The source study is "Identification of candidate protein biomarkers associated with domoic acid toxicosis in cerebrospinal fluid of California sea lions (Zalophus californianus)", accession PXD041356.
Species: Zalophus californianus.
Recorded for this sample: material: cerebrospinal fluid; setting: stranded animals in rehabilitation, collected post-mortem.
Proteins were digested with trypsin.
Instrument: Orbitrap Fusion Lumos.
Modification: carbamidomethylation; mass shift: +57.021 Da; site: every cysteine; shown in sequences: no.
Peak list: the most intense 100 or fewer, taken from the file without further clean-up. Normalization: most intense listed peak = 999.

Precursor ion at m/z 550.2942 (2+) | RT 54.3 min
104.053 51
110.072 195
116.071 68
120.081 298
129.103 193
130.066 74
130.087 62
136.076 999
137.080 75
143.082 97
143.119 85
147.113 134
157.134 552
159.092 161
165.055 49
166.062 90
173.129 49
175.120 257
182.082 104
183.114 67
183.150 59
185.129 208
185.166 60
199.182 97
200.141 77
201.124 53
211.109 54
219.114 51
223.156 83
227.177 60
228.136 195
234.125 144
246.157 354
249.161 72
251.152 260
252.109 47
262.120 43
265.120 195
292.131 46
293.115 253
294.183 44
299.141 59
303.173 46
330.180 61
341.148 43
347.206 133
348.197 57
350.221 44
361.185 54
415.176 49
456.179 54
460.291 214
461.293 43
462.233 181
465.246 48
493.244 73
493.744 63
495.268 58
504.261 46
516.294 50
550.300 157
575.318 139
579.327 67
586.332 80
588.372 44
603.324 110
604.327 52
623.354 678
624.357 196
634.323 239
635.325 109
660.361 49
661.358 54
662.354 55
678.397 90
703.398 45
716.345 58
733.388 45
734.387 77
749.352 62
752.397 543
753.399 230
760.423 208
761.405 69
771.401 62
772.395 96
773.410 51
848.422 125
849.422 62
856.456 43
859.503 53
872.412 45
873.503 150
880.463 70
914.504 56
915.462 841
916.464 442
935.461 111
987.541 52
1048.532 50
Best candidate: ALYEYLTAR (very high, 99%)
Precursor mass error: +2.6 ppm
Explained intensity: 50%
Bond coverage: 7 of 8
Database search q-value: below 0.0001
Protein's organism: Zalophus californianus
Neutral mass: 1098.574 Da
Order not shown by the fragments: A1-L2
Identified fragments:
y1 175.12
y2 246.16
y3 347.21
y4 460.29
y5 623.35
y6 752.40
y7 915.46
b2 185.13
b3 348.20
y5-H2O²⁺ 303.17
y6-H2O 734.39
b3-H2O 330.18
a2 157.13
precursor²⁺ 550.30
internal YE-CO 265.12
internal YE 293.12
internal YEY 456.18
imm. Y 136.08
imm. Y isotope 137.08
y4 isotope 461.29
y5 isotope 624.36
y6 isotope 753.40
y7 isotope 916.46